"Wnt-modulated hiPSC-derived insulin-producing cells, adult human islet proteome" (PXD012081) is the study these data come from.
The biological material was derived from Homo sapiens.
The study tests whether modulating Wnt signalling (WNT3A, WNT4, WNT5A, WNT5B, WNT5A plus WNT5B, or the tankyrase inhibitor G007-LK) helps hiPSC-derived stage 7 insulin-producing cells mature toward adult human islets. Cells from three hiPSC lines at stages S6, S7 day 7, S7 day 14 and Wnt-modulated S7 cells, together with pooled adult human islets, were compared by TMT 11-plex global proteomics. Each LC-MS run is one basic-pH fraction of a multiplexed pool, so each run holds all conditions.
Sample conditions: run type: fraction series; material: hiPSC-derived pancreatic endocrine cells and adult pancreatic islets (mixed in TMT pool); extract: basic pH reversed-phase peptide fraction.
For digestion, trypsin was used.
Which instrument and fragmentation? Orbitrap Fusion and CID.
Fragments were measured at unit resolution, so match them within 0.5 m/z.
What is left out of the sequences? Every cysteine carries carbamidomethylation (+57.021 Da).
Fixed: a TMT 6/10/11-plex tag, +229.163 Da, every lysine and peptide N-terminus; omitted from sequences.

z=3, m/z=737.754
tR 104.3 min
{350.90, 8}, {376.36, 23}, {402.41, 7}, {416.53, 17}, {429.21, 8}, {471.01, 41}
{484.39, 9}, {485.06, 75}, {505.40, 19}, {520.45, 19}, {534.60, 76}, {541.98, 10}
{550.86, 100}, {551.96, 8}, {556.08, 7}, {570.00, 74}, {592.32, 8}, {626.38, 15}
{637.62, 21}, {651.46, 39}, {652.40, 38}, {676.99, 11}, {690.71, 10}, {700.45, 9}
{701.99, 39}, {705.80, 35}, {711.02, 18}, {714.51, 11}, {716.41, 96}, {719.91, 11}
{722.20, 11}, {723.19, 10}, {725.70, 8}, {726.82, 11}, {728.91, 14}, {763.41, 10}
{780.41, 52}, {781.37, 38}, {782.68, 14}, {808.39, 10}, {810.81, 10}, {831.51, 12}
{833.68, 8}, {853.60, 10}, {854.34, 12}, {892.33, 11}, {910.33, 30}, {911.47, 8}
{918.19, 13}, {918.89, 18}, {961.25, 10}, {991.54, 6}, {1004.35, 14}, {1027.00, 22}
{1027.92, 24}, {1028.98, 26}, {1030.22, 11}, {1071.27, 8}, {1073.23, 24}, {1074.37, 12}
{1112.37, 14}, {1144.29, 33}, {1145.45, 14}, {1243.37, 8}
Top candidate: KLMHVAYEEFEK
Confidence: 0.99
Calculated mass: 2210.2378 Da
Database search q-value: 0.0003
From protein: Cytoplasmic dynein 1 heavy chain 1 (DYNC1H1, Q14204)
Location: 400-411
Protein's organism: Homo sapiens
Neutral mass: 2210.240 Da
Explained peaks:
* 350.90 = b2^2
* 376.36 = y1
* 416.53 = b3^2
* 485.06 = b4^2
* 505.40 = y2
* 534.60 = b5^2
* 570.00 = b6^2
* 651.46 = b7^2
* 690.71 = y9^2
* 700.45 = b2
* 716.41 = b8^2
* 763.41 = y4-18
* 780.41 = b9^2
* 831.51 = b3
* 854.34 = b10^2
* 892.33 = y5-18
* 910.33 = y5
* 911.47 = y5 iso1
* 918.89 = b11^2
* 1144.29 = y7
* 1145.45 = y7 iso1
* 1243.37 = y8